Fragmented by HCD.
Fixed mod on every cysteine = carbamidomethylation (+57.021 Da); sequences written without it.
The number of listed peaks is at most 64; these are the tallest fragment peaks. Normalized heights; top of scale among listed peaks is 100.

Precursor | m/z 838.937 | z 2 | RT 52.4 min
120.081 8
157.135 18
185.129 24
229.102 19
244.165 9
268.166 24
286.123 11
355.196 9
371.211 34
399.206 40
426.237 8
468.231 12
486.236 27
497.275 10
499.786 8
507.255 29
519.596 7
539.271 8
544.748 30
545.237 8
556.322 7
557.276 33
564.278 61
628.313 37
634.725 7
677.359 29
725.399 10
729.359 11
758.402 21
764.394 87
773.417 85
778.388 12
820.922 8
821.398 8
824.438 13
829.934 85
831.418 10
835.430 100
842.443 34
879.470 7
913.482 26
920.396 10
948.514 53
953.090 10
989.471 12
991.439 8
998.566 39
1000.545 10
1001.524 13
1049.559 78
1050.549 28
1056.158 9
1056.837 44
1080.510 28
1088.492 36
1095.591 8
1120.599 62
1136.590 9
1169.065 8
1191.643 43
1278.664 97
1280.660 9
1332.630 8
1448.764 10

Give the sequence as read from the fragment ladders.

For precursor m/z 838.937 and charge 2+: neutral mass 1675.859 Da.

Take water plus a proton (19.018) as the start and read the y series from the C-terminus:
y? 507.255: +488.237 = residues not identified by this step
y? 564.278: +57.023 = G
y? 677.359: +113.081 = L/I
y? 764.394: +87.035 = S
y? 835.430: +71.036 = A
y? 948.514: +113.084 = L/I
y? 1049.559: +101.045 = T
y? 1120.599: +71.040 = A
y? 1191.643: +71.044 = A
y? 1278.664: +87.021 = S
y? 1448.764: +170.100 = perhaps A + V, or G + L/I (order unknown)
MH+ - last y ion: 228.10 = perhaps D + L/I, or E + V, or M + P, or N + N (order unknown)

The b series goes from the N-terminus, and its starting value is a proton (1.007):
b2 229.102: +228.095 = perhaps D + L/I, or E + V, or M + P, or N + N (order unknown)
b3 286.123: +57.021 = G
b4 399.206: +113.083 = L/I
b5 486.236: +87.030 = S
b6 557.276: +71.040 = A
b7 628.313: +71.037 = A
b8 729.359: +101.046 = T
b9 842.443: +113.084 = L/I
b10 913.482: +71.039 = A

The steps fix {228.095}GLSAATLASLG{488.237}, where a mass stands for residues that they leave open. Read L as L or I.

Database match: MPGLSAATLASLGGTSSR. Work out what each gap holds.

MP weighs 228.093, for the gap of 228.095.
GTSSR weighs 488.234, for the gap of 488.237.
Its calculated mass is 1675.856 Da, and the precursor gives 1675.859.

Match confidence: 99%
Fragment matches: internal LA-CO (157.135), internal LA (185.129), b2 (229.102), internal PGL (268.166), b3 (286.123), internal PGLS (355.196), a4 (371.211), b4 (399.206), internal PGLSA (426.237), b5-H2O (468.231), b5 (486.236), internal PGLSAA (497.275), y5 (507.255), b6-H2O (539.271), b6 (557.276), y6 (564.278), b7 (628.313), y7 (677.359), b8 (729.359), y8 (764.394), y17^2+ (773.417), b9-H2O (824.438), parent-H2O^2+ (829.934), y9 (835.430), b9 (842.443), b10 (913.482), y10 (948.514), y11 (1049.559), b12-H2O (1095.591), y12 (1120.599), y13 (1191.643), y14 (1278.664), y16 (1448.764)